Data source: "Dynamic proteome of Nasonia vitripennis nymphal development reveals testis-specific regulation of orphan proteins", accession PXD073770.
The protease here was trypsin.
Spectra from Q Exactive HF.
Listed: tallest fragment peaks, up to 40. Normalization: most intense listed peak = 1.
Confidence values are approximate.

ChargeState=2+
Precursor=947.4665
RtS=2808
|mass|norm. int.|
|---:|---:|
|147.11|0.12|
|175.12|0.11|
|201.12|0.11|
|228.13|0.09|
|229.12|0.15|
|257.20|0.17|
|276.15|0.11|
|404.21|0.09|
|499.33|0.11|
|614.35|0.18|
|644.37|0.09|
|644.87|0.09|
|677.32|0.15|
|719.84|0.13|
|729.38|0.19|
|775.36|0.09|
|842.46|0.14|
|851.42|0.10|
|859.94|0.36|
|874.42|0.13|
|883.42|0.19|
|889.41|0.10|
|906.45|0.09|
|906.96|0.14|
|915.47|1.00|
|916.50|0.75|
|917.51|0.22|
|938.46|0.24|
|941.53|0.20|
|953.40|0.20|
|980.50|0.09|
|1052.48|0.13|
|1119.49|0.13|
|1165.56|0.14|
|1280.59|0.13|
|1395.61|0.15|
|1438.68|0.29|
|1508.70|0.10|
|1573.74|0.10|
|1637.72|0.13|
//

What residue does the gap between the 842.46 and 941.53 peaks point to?
Difference 99.07, in line with valine (V) (residue mass 99.07).

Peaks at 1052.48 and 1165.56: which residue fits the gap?
A residue mass of 113.08, that of leucine or isoleucine (L/I), matches the observed gap of 113.08.

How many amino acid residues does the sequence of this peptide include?
15 amino acid residues.

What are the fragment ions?
147.11 is y1 +K, 276.15 is y2 +E, 404.21 is y3 +Q, 677.32 is y5 +C(cam)L, 953.40 is y7 +M(ox)E, 1052.48 is y8 +V, 1165.56 is y9 +L, 1280.59 is y10 +D, 1395.61 is y11 +D, 1508.70 is y12 +I, 1637.72 is y13 +E, 883.42 is y14^2 +K, 257.20 is b2 +KK, 499.33 is b4 +EI, 614.35 is b5 +D, 729.38 is b6 +D, 842.46 is b7 +L, 941.53 is b8 +V, 874.42 is b14^2, 889.41 is y7-CH4SO, 1573.74 is y13-CH4SO, 851.42 is y14-CH4SO^2, 915.47 is p-CH4SO^2, 938.46 is p-H2O^2, 201.12 is int(ID-CO), 229.12 is int(ID)

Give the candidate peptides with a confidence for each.
KKEIDDLVM(ox)EC(cam)LQEK - 0.99

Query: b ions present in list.
b2, b4, b5, b6, b7, b8 and b14.

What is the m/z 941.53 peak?
Ion: b8. m/z: 941.53. Corresponds to the first 8 residues (KKEIDDLV), charge 1+.

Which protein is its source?
Upstream activation factor subunit spp27 (A0A7M7GD48), residues 46 to 60.

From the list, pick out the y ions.
y1, y2, y3, y5, y7, y8, y9, y10, y11, y12, y13 and y14.